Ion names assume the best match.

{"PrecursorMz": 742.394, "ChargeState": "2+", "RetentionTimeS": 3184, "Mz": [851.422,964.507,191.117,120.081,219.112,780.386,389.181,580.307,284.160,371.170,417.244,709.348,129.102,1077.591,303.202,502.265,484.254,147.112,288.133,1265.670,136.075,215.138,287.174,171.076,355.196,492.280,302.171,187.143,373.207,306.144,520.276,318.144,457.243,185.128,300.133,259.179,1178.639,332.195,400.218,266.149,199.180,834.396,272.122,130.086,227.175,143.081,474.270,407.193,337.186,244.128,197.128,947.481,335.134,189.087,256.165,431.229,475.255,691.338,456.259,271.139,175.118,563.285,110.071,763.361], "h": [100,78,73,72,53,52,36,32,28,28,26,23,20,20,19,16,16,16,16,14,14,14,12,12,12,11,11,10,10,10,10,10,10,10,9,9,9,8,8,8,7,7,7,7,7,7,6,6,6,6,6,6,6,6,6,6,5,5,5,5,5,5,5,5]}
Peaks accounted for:
851.422  y8
964.507  y9
191.117  a2
120.081  imm. F
219.112  b2
780.386  y7
389.181  b4-H2O
580.307  y5
284.160  STL-H2O internal
417.244  y4
709.348  y6
129.102  y1-H2O
1077.591  y10
303.202  y3
502.265  b5-H2O
147.112  y1
288.133  b3-H2O
1265.670  y12
136.075  imm. Y
215.138  TL internal
171.076  ST-H2O internal
492.280  a5
302.171  STL internal
187.143  TL-CO internal
306.144  b3
520.276  b5
185.128  IA internal
1178.639  y11
400.218  y4-NH3
199.180  LI-CO internal
834.396  y8-NH3
272.122  AAE internal
130.086  y1-NH3
227.175  LI internal
143.081  AA internal
407.193  b4
197.128  TL-H2O internal
947.481  y9-NH3
335.134  YNG internal
189.087  ST internal
256.165  IAA internal
691.338  y6-H2O
271.139  NGV internal
563.285  y5-NH3
763.361  y7-NH3
Peptide call: AFSTLIAAEYNGVK
Match probability: 99%
Modifications: none | Molecular formula: C68H106N16O21 | Calculated monoisotopic mass: 1482.7718 Da | Matched intensity: 84% | Cleavages seen: 11 of 13 | Organism: Phaeodactylum tricornutum | Observed mass: 1482.773 Da | Order not fixed by the main ion series: A1-F2, G12-V13

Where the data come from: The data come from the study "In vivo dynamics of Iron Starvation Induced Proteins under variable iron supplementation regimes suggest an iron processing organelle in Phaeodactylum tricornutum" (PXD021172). organism=Phaeodactylum tricornutum. Conditions of this sample: material: cells. The digest was prepared with trypsin. The instrument in this experiment was Q Exactive Plus.